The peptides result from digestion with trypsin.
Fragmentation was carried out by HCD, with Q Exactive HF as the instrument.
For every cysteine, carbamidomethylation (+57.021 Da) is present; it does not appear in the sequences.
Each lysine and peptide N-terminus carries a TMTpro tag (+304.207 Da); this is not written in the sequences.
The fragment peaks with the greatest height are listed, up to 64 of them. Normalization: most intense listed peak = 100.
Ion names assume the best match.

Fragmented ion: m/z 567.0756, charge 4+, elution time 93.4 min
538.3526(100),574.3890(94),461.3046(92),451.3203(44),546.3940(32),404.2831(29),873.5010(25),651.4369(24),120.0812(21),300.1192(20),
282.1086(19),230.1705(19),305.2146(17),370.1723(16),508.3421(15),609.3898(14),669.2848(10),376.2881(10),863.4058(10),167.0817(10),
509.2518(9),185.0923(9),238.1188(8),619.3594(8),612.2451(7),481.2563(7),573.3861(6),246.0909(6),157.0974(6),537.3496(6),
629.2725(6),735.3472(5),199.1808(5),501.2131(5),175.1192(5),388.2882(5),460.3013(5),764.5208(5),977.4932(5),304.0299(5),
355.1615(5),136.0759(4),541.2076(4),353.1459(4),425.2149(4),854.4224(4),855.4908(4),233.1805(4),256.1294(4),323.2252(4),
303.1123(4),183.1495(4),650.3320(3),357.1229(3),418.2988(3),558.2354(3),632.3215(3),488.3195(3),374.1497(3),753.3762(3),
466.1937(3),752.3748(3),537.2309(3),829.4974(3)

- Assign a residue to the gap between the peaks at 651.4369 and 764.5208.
  Gap 113.0839: leucine or isoleucine (L/I), residue mass 113.0841.

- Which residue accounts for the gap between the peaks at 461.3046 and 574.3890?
  The distance between the peaks is 113.0844, which fits the residue mass of leucine or isoleucine (L/I), 113.0841.

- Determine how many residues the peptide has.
  Number of residues: 17.

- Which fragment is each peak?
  [(451.3203, "y1 +K"), (538.3526, "y2 +S"), (651.4369, "y3 +I"), (764.5208, "y4 +L"), (404.2831, "b1 +V"), (461.3046, "b2 +G"), (574.3890, "b3 +I"), (873.5010, "b6 +PSD"), (855.4908, "b6-H2O"), (376.2881, "a1"), (546.3940, "a3"), (157.0974, "int PS-CO"), (167.0817, "int PS-H2O"), (185.0923, "int PS"), (238.1188, "int PSA-H2O"), (246.0909, "int NM"), (256.1294, "int PSA"), (282.1086, "int PSD-H2O"), (300.1192, "int PSD"), (303.1123, "int NMG"), (370.1723, "int PSAN"), (374.1497, "int ANMG"), (501.2131, "int PSANM"), (558.2354, "int PSANMG"), (305.2146, "intact tag")]

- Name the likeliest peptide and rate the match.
  * VGIPSDPSANMGALISK | near certain, 99%

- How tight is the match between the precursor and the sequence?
  Expected m/z 567.0747; deviation +1.7 ppm.

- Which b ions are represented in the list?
  b1, b2, b3 and b6.